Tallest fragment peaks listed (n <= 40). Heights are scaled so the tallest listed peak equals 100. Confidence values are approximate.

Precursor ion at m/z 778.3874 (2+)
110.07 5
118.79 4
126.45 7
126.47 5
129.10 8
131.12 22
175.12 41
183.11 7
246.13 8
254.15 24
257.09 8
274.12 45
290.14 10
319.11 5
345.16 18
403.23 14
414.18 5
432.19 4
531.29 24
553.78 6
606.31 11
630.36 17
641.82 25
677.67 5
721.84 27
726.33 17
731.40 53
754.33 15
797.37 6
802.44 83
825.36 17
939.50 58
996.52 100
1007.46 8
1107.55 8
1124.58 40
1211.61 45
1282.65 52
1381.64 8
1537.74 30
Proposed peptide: LC[Carbamidomethyl]ASQGHATVQIDR
Conf.: almost certain
Formula: C63H106N22O22S
Calculated monoisotopic mass: 1554.7573 Da
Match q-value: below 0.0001
Protein: NAD-dependent epimerase/dehydratase domain-containing protein (SMACR_08813, A0A8S8ZDX6)
Residues: 19-32
Protein's organism: Sordaria macrospora
Observed mass: 1554.760 Da
Fragment ions: 110.07 = immonium H | 175.12 = y1 | 246.13 = a2 | 274.12 = b2 | 290.14 = y2 | 319.11 = int(C[Carbamidomethyl]AS) | 345.16 = b3 | 403.23 = y3 | 414.18 = b4-H2O | 432.19 = b4 | 531.29 = y4 | 553.78 = y10-H2O 2+ | 606.31 = y11 2+ | 630.36 = y5 | 641.82 = y12 2+ | 721.84 = y13 2+ | 726.33 = a7 | 731.40 = y6 | 754.33 = b7 | 797.37 = a8 | 802.44 = y7 | 825.36 = b8 | 939.50 = y8 | 996.52 = y9 | 1007.46 = b10-H2O | 1107.55 = y10-NH3 | 1124.58 = y10 | 1211.61 = y11 | 1282.65 = y12 | 1381.64 = b13

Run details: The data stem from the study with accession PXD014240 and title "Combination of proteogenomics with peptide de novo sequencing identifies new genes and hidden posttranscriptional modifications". Sample species: Sordaria macrospora. Sample details: strain: R19027 (wild type); genotype: wild type; genome: PRJNA391581; material: mycelium; time: 7 days; medium: BMM liquid medium; method: trypsin digestion, pH 8. The digest was prepared with trypsin.